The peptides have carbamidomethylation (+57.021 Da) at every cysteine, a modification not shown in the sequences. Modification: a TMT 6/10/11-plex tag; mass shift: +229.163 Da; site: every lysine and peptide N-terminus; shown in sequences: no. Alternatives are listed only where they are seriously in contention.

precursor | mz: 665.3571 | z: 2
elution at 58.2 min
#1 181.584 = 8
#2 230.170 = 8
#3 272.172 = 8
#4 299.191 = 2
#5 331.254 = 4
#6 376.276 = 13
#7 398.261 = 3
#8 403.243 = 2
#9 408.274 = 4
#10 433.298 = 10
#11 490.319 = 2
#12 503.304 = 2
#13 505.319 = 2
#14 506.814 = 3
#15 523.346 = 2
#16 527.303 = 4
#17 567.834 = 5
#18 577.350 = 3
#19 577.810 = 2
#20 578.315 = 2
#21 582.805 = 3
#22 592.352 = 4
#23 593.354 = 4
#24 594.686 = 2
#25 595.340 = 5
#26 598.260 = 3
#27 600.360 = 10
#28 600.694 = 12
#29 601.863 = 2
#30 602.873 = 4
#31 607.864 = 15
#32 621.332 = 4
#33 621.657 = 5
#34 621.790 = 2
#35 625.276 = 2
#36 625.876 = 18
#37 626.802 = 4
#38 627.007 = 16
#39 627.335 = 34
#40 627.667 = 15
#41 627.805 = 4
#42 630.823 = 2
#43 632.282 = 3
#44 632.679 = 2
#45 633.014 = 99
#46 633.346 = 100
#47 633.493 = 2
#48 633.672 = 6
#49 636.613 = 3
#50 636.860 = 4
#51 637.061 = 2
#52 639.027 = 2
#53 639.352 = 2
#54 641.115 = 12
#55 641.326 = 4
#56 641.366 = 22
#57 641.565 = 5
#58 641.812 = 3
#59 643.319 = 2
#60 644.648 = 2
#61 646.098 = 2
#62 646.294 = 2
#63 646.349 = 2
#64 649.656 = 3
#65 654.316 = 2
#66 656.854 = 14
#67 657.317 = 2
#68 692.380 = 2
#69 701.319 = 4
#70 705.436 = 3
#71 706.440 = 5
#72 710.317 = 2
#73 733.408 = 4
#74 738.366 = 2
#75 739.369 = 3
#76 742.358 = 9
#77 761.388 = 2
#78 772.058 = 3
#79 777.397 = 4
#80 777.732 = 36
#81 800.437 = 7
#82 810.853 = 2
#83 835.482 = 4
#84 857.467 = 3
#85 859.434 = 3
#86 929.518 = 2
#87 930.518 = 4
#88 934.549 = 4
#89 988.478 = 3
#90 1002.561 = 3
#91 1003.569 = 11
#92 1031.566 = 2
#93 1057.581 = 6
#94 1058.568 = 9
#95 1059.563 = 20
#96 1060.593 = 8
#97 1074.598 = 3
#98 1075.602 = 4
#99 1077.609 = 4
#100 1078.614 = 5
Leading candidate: S(ph)VEISEK (90%)
Modifications: phosphorylation on S1 | Chemical formula: C49[13C]8H99N10[15N]2O21P | Calculated mass: 1328.6994 Da | Explained intensity: 5% | Bonds covered: 4 of 6 | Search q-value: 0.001 | Protein match: Dual specificity protein phosphatase YVH1 (YVH1, O77334) | Protein positions: 258-264 | Taxon: Plasmodium falciparum | Precursor neutral mass: 1328.700 Da
Fragment ions: y1 (376.276); intact tag (230.170); y3 (592.352); b3-H3PO4 (527.303); y4 (705.436); b2-H3PO4 (398.261); y2 (505.319); b3 (625.276); b4 (738.366)

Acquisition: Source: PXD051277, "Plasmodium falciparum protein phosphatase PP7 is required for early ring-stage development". The sample was taken from Plasmodium falciparum 3D7. Sample details: strain: 3D7 DiCre PP7-HA:loxP; material: schizonts (saponin-lysed parasite pellet); medium: RPMI 1640 with Albumax II in human erythrocytes; extract: SMOAC phosphopeptide enrichment, basic reversed-phase fractionation; tmt channels: vehicle (DMSO) vs rapamycin-induced PP7 disruption, 5 each; fraction: fraction 4. Digest: trypsin. Instrument: Orbitrap Eclipse (fragmentation by CID).